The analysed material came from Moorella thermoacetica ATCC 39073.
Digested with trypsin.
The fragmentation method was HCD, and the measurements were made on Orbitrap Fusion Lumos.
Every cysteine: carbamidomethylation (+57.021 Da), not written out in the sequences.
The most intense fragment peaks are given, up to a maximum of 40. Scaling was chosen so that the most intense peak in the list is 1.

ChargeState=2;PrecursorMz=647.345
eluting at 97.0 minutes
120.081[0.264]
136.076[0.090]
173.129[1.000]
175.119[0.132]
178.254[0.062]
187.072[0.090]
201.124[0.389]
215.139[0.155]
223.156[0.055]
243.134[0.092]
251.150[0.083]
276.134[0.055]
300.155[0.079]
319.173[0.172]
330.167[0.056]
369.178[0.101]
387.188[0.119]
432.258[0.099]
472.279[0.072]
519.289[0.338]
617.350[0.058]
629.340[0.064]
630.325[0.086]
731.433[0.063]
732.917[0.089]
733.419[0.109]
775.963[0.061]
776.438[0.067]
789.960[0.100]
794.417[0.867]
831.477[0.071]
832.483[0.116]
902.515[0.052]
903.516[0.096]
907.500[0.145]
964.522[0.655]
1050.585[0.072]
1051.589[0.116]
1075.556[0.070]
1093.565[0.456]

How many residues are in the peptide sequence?
It has 12 residues.

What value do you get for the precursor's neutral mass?
Mass (neutral) 1292.675 Da, computed as (m/z − 1.00728) × 2.

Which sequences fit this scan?
1. SLEGLFQSLGSR	near certain

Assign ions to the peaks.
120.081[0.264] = immonium F
136.076[0.090] = unknown
173.129[1.000] = a2
175.119[0.132] = y1
178.254[0.062] = unknown
187.072[0.090] = int(EG)
201.124[0.389] = b2
215.139[0.155] = int(LE-CO)
223.156[0.055] = unknown
243.134[0.092] = int(LE)
251.150[0.083] = unknown
276.134[0.055] = int(FQ)
300.155[0.079] = int(LEG)
319.173[0.172] = y3
330.167[0.056] = b3
369.178[0.101] = b4-H2O
387.188[0.119] = b4
432.258[0.099] = y4
472.279[0.072] = unknown
519.289[0.338] = y5
617.350[0.058] = unknown
629.340[0.064] = unknown
630.325[0.086] = y6-NH3
731.433[0.063] = unknown
732.917[0.089] = unknown
733.419[0.109] = unknown
775.963[0.061] = unknown
776.438[0.067] = unknown
789.960[0.100] = unknown
794.417[0.867] = y7
831.477[0.071] = unknown
832.483[0.116] = unknown
902.515[0.052] = unknown
903.516[0.096] = unknown
907.500[0.145] = y8
964.522[0.655] = y9
1050.585[0.072] = unknown
1051.589[0.116] = unknown
1075.556[0.070] = y10-H2O
1093.565[0.456] = y10

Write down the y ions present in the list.
y1, y3, y4, y5, y7, y8, y9 and y10.

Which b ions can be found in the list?
b2, b3 and b4.

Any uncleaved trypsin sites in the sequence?
None.

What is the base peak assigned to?
For m/z 173.129, the assignment is a2: the first 2 residues (SL), charge 1+, minus CO.